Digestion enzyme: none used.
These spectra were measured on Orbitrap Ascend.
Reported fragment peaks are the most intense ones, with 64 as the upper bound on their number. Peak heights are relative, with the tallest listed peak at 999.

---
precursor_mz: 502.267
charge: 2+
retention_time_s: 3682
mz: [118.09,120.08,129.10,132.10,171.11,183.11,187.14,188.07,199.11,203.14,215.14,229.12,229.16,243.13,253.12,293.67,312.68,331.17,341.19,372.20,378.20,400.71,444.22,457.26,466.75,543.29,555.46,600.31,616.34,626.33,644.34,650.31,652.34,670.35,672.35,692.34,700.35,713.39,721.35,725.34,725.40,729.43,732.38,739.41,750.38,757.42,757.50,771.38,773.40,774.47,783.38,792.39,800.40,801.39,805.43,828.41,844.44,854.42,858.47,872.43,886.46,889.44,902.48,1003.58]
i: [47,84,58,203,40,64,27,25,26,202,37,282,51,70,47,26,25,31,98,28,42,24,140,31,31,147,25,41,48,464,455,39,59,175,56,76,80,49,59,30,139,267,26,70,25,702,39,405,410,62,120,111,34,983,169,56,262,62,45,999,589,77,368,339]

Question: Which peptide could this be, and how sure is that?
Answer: TPIRDSMAL, 0.99

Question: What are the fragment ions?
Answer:
  132.10 y(1)
  171.11 a(2)
  199.11 b(2)
  203.14 y(2)
  652.34 b(6)-H2O
  670.35 b(6)
  692.34 y(6)
  700.35 PIRDSM internal
  773.40 a(7)
  783.38 b(7)-H2O
  801.39 b(7)
  805.43 y(7)
  844.44 a(8)
  854.42 b(8)-H2O
  872.43 b(8)
  902.48 y(8)

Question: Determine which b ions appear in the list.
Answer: b2, b6, b7 and b8.

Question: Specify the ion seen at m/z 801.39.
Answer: It is b(7) at m/z 801.39: the first 7 residues (TPIRDSM), charge 1+.